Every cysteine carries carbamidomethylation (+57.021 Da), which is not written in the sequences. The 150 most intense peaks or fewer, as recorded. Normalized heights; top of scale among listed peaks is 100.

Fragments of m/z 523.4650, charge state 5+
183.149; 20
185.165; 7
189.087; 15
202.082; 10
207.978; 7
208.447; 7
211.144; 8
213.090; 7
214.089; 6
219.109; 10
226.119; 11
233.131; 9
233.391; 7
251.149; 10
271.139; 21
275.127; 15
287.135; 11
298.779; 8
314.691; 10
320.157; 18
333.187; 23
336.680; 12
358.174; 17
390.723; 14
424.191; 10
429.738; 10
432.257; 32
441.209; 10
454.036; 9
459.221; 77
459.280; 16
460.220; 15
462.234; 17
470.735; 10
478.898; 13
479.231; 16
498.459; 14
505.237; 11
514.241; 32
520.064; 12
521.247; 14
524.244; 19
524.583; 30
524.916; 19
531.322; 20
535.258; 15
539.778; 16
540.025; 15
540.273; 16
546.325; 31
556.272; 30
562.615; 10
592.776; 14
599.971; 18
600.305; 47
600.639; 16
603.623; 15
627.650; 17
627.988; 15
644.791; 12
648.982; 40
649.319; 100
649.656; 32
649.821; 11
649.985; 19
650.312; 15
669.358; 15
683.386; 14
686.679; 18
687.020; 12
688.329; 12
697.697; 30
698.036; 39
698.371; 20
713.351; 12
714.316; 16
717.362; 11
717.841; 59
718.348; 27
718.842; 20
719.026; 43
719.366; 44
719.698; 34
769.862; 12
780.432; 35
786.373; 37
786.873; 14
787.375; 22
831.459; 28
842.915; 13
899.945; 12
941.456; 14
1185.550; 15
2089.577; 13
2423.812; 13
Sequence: [Formyl]-TSNKPLM[Oxidation]IIHHLDECPHSQALK
Confidence: 45%
Runners-up: TSNK[Formyl]PLM[Oxidation]IIHHLDECPHSQALK, 30%; another sequence or form, 25%
Peak annotations for the leading candidate:
* 183.149 = int PL-28
* 189.087 = a2
* 202.082 = int SN
* 211.144 = int PL
* 251.149 = int IH
* 275.127 = int HH
* 287.135 = int SQA
* 333.187 = y6-18^2+
* 390.723 = y7^2+
* 424.191 = int HSQA
* 441.209 = b4-18
* 459.221 = b4
* 460.220 = b4 iso1
* 470.735 = y8^2+
* 478.898 = y12^3+
* 479.231 = y12^3+ iso1
* 520.064 = p-17^5+
* 521.247 = int PHSQA
* 535.258 = y9^2+
* 546.325 = y5
* 556.272 = b5
* 592.776 = y10^2+
* 599.971 = y15^3+
* 648.982 = y16^3+
* 649.319 = y11^2+
* 649.821 = y11^2+ iso1
* 669.358 = b6
* 683.386 = y6
* 686.679 = y17^3+
* 717.841 = y12^2+
* 718.348 = y12^2+ iso1
* 719.026 = y18^3+
* 719.366 = y18^3+ iso1
* 719.698 = y18^3+ iso2
* 780.432 = y7
* 786.373 = y13^2+
* 786.873 = y13^2+ iso1
* 787.375 = y13^2+ iso2
* 842.915 = y14^2+

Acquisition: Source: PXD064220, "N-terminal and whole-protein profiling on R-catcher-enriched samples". The sample was obtained from Homo sapiens. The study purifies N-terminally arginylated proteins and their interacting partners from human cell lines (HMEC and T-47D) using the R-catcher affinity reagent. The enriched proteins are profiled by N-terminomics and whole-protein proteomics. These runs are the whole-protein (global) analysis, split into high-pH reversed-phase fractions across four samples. Sample details: material: cell line lysate, R-catcher-enriched proteins; treatment: R-catcher pull-down (N-terminal arginylation binder); extract: whole-protein tryptic digest, high-pH RPLC fractionated; fraction: high-pH fraction 09. The proteins underwent trypsin digestion. Precursors were fragmented using HCD; instrument: Q Exactive.